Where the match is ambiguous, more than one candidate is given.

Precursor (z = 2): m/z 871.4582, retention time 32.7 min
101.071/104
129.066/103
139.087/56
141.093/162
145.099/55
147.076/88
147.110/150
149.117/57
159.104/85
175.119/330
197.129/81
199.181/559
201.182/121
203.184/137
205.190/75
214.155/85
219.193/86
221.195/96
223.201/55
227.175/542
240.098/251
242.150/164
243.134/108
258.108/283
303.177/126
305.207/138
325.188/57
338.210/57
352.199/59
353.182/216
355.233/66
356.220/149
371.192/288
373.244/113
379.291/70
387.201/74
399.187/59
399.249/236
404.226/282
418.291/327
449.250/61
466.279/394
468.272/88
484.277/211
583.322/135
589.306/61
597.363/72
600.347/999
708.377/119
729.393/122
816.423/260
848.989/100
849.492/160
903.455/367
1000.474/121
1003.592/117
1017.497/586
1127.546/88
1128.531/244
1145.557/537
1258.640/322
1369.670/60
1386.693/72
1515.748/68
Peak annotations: {"175.119": "y1", "303.177": "y2", "404.226": "y3", "600.347": "y5", "729.393": "y6", "816.423": "y7", "903.455": "y8", "1017.497": "y9", "1145.557": "y10", "1258.640": "y11", "1386.693": "y12", "1515.748": "y13", "227.175": "b2", "356.220": "b3", "484.277": "b4", "597.363": "b5", "387.201": "y3-NH3", "583.322": "y5-NH3", "1000.474": "y9-NH3", "1127.546": "y10-H2O", "1128.531": "y10-NH3", "1369.670": "y12-NH3", "338.210": "b3-H2O", "199.181": "a2", "197.129": "internal PV", "214.155": "internal QL-CO", "240.098": "internal EQ-H2O", "242.150": "internal QL", "243.134": "internal LE", "258.108": "internal EQ", "353.182": "internal LEQ-H2O", "371.192": "internal LEQ", "101.071": "immonium Q"}
Candidates, best first: {"LLEQLQNSSEPVTQR": "99%"}
Elemental formula: C73H124N22O27
Calculated monoisotopic mass: 1740.9006 Da
Precursor error: +0.7 ppm
Share of listed intensity explained: 69%
Bond coverage: 12 of 14
Taxon: Penaeus vannamei
Measured neutral mass: 1740.902 Da
Residues the ladder does not order: P11-V12

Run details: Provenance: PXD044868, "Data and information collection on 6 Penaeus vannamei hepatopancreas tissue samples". Species: Penaeus vannamei. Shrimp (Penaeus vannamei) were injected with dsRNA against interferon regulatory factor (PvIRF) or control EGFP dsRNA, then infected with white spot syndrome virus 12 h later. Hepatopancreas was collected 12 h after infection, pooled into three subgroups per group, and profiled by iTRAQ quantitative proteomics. Conditions of this sample: material: hepatopancreas; treatment: white spot syndrome virus infection; time: 12 h post infection. The peptides result from digestion with trypsin. These spectra were measured on Q Exactive HF.